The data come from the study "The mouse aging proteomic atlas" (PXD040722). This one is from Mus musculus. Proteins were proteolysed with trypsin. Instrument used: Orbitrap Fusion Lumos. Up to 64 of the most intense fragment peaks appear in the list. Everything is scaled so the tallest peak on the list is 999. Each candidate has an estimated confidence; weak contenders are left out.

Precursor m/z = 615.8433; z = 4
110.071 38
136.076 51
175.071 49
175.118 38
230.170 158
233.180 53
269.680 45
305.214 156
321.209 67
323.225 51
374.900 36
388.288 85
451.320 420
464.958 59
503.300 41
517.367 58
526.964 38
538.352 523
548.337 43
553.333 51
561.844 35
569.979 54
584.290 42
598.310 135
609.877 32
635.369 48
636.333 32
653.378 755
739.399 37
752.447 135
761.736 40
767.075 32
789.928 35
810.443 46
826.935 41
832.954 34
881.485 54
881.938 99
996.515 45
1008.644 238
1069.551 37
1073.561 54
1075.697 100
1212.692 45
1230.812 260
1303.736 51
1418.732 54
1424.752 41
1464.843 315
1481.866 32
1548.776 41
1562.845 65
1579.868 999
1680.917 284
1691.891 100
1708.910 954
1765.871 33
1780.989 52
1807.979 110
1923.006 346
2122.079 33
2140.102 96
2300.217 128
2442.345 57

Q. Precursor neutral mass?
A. M = (m/z − 1.00728) × 4 = 2459.344 Da.

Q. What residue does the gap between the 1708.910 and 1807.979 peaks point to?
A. The difference is 99.069, which corresponds to valine (V), residue mass 99.068.

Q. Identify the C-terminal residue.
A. Lysine, K.

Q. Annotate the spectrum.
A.
1579.868 → b(8)
1708.910 → b(9)
653.378 → y(3)
538.352 → y(2)
451.320 → y(1)
1923.006 → b(11)
1464.843 → b(7)
1680.917 → a(9)
1008.644 → b(3)
305.214 → cleaved tag
752.447 → y(4)
1807.979 → b(10)
1691.891 → b(9)-NH3
1562.845 → b(8)-NH3
881.485 → y(5)
553.333 → b(4)-NH3^2+
635.369 → y(3)-H2O
996.515 → y(6)
269.680 → y(2)^2+
548.337 → internal K[TMTpro]D
374.900 → b(4)^3+
561.844 → b(4)^2+
609.877 → b(5)-NH3^2+

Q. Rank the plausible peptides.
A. [TMTpro]-RK[TMTpro]DNLNDDEVDSK[TMTpro]
Match probability: 0.99

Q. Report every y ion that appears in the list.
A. y1, y2, y3, y4, y5 and y6.